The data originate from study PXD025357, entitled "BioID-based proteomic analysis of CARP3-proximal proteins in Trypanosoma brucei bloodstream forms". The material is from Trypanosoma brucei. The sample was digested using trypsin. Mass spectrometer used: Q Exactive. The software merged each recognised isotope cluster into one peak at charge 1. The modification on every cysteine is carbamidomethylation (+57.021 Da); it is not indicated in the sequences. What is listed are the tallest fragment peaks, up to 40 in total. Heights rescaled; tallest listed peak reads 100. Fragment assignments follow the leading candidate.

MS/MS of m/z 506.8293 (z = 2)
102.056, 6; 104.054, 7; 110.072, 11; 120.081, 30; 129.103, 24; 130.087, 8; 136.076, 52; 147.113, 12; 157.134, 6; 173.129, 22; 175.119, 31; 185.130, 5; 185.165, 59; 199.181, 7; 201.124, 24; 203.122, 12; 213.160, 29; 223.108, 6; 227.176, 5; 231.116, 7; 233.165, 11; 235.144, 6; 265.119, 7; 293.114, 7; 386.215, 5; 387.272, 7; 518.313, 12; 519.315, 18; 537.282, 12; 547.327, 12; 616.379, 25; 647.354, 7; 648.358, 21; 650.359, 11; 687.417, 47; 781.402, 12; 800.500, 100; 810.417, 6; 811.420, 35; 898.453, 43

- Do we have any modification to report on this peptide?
  None to report.

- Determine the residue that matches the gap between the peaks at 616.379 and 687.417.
  That is a gap of 71.038, so it matches alanine (A) (residue mass 71.037).

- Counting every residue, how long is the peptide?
  Residues: 9.

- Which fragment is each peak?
    175.119 y1
  616.379 y5
  687.417 y6
  800.500 y7
  213.160 b2
  185.165 a2

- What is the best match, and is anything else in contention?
  VILASQLIR, probability 99%

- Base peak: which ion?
  The signal at m/z 800.500 is annotated y7: the last 7 residues (LASQLIR), charge 1+.

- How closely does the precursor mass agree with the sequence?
  We calculate m/z 506.8293, so the error is 0.0 ppm.

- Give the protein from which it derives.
  Uncharacterized protein (Tb05.30H13.1040, Q57V95), residues 443 to 451.